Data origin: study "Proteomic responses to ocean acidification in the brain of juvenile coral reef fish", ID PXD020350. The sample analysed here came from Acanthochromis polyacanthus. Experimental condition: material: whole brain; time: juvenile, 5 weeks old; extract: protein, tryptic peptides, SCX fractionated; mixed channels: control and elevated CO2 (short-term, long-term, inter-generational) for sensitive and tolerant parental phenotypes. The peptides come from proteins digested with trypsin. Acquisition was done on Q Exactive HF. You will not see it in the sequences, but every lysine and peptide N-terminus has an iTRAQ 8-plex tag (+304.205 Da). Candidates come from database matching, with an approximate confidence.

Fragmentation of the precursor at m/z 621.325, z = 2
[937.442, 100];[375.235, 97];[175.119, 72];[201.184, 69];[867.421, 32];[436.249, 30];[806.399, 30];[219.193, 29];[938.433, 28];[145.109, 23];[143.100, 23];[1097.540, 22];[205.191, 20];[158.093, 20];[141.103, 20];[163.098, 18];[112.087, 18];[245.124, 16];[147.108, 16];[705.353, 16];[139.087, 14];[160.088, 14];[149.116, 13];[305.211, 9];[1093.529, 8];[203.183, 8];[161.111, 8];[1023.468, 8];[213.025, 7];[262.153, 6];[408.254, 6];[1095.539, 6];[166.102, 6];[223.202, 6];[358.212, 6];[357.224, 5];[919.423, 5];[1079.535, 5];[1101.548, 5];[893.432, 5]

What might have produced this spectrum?
MTNTDLSR (prob. 0.99)

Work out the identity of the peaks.
m/z 112.087: imm. R-NH3
m/z 158.093: y1-NH3
m/z 175.119: y1
m/z 245.124: y2-NH3
m/z 262.153: y2
m/z 305.211: tag ion
m/z 357.224: y3-H2O
m/z 358.212: y3-NH3
m/z 375.235: y3
m/z 408.254: a1
m/z 436.249: b1
m/z 705.353: y6
m/z 806.399: y7
m/z 867.421: b5

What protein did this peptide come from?
Ribosomal protein L4 (A0A3Q1FI72), residues 284 to 291.